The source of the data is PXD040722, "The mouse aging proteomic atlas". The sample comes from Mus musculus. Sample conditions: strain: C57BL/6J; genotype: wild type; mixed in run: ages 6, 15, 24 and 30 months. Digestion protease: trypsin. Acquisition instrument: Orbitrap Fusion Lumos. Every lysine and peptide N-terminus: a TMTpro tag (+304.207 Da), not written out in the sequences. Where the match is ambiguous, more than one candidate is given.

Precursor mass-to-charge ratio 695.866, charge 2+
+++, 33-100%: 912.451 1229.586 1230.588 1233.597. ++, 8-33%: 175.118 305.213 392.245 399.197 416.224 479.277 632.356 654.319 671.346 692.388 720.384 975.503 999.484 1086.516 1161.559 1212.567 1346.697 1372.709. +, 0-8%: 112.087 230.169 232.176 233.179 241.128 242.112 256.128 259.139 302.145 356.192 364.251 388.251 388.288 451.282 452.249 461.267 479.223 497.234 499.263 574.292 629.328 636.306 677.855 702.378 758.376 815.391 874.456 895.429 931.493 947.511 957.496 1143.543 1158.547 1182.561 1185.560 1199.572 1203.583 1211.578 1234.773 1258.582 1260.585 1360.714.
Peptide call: SSPGSPGTPGSR, 0.99
Modifications: only the fixed ones
Formula: C51[13C]7H96N16[15N]2O21
Calculated mass: 1389.7173 Da
Matched intensity: 46%
Protein match: Microtubule-associated protein tau (Mapt, P10637)
Residues: 490-501
Organism: Mus musculus
Measured neutral mass: 1389.717 Da
Stretches of unproven order: P9-S11
Marked peaks: imm(R-17) (112.087) | y1 (175.118) | int. SPG (242.112) | int. PGT (256.128) | y3-17 (302.145) | whole tag (305.213) | a1 (364.251) | b1 (392.245) | y4-17 (399.197) | y4 (416.224) | a2 (451.282) | b2-18 (461.267) | b2 (479.277) | int. PGSPGT (497.234) | y5-18 (499.263) | y6 (574.292) | y7-17 (654.319) | y7 (671.346) | a5 (692.388) | b5-18 (702.378) | b5 (720.384) | y8 (758.376) | y9 (815.391) | b7 (874.456) | y10-17 (895.429) | y10 (912.451) | a8 (947.511) | b8-18 (957.496) | b8 (975.503) | y11 (999.484)